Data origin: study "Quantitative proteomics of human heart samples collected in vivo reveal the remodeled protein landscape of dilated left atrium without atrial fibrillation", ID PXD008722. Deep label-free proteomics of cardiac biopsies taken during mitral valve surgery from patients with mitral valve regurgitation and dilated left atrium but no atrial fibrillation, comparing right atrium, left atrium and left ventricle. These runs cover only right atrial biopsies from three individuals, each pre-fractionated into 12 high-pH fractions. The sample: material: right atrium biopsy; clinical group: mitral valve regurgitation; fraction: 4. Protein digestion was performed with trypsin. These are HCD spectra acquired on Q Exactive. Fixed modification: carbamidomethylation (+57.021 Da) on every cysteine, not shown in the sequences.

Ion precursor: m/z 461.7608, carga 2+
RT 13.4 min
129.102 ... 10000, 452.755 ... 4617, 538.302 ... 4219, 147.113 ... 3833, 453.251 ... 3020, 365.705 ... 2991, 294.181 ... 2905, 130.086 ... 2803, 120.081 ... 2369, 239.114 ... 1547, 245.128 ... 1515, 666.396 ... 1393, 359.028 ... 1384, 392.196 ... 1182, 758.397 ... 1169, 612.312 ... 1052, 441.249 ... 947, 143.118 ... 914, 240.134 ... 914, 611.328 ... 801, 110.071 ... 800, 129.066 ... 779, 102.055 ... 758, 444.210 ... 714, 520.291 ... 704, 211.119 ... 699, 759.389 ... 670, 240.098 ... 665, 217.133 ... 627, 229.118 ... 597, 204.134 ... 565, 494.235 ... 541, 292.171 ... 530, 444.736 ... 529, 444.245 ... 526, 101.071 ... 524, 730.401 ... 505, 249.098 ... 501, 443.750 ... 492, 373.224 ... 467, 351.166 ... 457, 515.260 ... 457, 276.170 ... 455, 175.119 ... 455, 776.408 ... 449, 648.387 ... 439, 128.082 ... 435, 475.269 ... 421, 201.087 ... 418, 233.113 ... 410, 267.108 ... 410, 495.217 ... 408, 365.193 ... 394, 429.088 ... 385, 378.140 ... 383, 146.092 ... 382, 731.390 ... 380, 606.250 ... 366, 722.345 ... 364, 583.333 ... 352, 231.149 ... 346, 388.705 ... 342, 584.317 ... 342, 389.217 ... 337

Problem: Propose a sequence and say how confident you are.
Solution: QQKPFFK, 0.99

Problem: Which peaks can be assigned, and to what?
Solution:
  101.071 a1
  120.081 immonium F
  129.102 y1-H2O
  130.086 y1-NH3
  147.113 y1
  217.133 int(PF-CO)
  239.114 b2-H2O
  240.098 b2-NH3
  245.128 int(PF)
  276.170 y2-H2O
  294.181 y2
  373.224 int(KPF)
  388.705 b6^2
  389.217 y6-NH3^2
  392.196 int(PFF)
  441.249 y3
  452.755 parent-H2O^2
  453.251 parent-NH3^2
  520.291 y4-H2O
  538.302 y4
  611.328 b5-H2O
  612.312 b5-NH3
  666.396 y5
  758.397 b6-H2O
  776.408 b6

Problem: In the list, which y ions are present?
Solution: y1, y2, y3, y4 and y5.